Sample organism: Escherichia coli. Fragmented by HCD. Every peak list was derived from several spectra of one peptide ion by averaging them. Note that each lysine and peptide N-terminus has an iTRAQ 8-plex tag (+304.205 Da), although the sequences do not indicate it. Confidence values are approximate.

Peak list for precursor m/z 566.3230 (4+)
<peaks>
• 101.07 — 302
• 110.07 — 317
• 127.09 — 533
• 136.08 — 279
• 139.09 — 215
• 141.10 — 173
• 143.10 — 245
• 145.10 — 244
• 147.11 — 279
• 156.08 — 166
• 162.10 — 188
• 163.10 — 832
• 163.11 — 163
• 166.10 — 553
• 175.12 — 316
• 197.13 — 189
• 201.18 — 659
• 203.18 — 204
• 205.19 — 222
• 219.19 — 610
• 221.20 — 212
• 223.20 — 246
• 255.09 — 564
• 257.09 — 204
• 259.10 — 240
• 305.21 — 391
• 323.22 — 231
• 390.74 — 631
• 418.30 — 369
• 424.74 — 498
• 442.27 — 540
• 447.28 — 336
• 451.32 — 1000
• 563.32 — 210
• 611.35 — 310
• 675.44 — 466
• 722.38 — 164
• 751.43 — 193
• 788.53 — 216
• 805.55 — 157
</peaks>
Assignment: HPLQLYSLGTPN[Deamidated]GQK
Reliability: highly likely
Modifications: deamidation on N12; Calculated monoisotopic mass: 2261.2629 Da; Explained intensity: 34%; Cleavages seen: 6 of 14; Protein match: Disulfide-bond oxidoreductase YghU (yghU, Q46845); Residues: 43-57; Order not shown by the fragments: P2-Q4, Y6-T10, N12-Q14
Interpreted peaks: 451.32 y1; 751.43 y4; 424.74 y5²⁺; 442.27 b1; 390.74 b4²⁺; 447.28 b5²⁺; 563.32 b7-H2O²⁺; 101.07 imm(Q); 110.07 imm(H); 136.08 imm(Y); 305.21 tag ion